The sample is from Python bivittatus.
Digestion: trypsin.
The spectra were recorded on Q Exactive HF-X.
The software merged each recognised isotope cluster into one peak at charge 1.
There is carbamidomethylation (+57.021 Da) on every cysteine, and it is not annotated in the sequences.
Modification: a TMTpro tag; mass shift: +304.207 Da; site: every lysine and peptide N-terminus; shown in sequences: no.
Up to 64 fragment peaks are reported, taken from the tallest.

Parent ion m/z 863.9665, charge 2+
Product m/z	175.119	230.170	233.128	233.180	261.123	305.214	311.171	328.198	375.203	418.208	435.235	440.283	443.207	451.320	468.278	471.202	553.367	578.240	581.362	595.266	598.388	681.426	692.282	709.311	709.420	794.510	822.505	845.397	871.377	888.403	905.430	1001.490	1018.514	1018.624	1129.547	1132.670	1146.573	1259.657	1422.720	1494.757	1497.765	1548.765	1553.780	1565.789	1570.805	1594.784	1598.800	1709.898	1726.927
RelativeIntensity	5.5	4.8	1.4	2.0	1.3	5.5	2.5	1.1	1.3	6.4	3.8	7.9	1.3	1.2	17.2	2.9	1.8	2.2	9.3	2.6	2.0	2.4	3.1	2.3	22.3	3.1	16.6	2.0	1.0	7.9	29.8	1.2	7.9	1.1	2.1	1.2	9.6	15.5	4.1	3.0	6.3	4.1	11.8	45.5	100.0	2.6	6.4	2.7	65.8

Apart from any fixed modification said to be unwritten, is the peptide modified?
The answer is no.

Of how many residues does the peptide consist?
Length: 11 residues.

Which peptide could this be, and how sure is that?
YLQIPVNCPYR (99%)

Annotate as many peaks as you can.
- 175.119: y1
- 435.235: y3
- 595.266: y4
- 709.311: y5
- 905.430: y7
- 1018.514: y8
- 1146.573: y9
- 1259.657: y10
- 468.278: b1
- 581.362: b2
- 709.420: b3
- 822.505: b4
- 1018.624: b6
- 1132.670: b7
- 418.208: y3-NH3
- 578.240: y4-NH3
- 692.282: y5-NH3
- 888.403: y7-NH3
- 1001.490: y8-NH3
- 1129.547: y9-NH3
- 440.283: a1
- 553.367: a2
- 681.426: a3
- 794.510: a4
- 1726.927: parent
- 311.171: int(PVN)
- 471.202: int(PVNC)
- 305.214: intact tag

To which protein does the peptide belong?
Catalase (CAT, P00432, Bos taurus), residues 370 to 380; the same sequence is also encoded elsewhere (other genes: 1).